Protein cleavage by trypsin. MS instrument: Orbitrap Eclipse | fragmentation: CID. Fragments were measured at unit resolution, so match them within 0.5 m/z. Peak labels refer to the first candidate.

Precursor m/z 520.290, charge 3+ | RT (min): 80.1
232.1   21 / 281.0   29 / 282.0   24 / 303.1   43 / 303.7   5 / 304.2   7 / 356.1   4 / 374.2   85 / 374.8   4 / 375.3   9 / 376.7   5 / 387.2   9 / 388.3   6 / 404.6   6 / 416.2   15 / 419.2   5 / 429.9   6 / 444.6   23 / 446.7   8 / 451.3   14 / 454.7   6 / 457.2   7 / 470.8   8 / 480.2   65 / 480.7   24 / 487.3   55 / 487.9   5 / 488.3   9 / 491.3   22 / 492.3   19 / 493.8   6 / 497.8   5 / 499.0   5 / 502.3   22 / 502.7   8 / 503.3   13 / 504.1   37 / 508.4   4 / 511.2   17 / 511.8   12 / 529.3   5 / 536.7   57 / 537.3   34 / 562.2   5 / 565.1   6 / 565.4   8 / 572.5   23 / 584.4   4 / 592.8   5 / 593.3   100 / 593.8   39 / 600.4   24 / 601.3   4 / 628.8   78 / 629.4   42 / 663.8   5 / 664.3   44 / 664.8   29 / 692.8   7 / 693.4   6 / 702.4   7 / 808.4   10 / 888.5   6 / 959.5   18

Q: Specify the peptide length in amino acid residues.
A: The peptide is 12 residues long.

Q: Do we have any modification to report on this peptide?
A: Yes - a TMTpro tag on the N-terminus.

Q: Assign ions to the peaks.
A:
- 232.1: y2 +GR
- 303.1: y3 +A
- 374.2: y4 +A
- 487.3: y5 +L
- 600.4: y6 +L
- 702.4: b3 +(tmtpro)-YAY
- 387.2: b4(2+) +A
- 888.5: b5 +D
- 959.5: b6 +A
- 480.2: b6(2+)
- 536.7: b7(2+) +L
- 593.3: b8(2+) +L
- 628.8: b9(2+) +A
- 664.3: b10(2+) +A
- 692.8: b11(2+) +G
- 584.4: b8-18(2+)
- 502.3: y10-17(2+) or y10-18(2+)
- 511.2: y10(2+) or a2
- 601.3: y6 iso1

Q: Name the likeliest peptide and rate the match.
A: (tmtpro)-YAYADALLAAGR
Probability: 99%